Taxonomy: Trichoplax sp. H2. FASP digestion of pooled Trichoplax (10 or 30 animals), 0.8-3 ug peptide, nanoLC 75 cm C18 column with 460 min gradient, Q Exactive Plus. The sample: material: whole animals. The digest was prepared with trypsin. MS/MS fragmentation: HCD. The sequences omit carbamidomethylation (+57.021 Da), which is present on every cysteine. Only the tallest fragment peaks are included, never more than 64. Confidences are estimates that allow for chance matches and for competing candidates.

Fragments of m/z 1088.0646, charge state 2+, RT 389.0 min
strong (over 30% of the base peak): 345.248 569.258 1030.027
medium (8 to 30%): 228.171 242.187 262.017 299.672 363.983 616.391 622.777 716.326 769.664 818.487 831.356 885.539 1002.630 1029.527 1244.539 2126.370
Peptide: (pyro)-QDVKDFDENVALTTASLKVV
Confidence: 90%
Formula: C96H155N23O34 | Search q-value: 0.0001 | Source protein: Caveolin (TRIADDRAFT_56887, B3RWV2) | Location: 158-177 | Observed mass: 2174.115 Da | Order not shown by the fragments: Q1-D5, E8-V10, T13-L17, K18-V19
Peak identities: internal-VK (228.17) | internal-LK (242.19) | y3 (345.25) | b5 (569.26) | b11++ (622.78) | b6 (716.33) | y8 (818.49) | b7 (831.36) | y10 (1002.63) | b19++ (1029.53) | b11 (1244.54)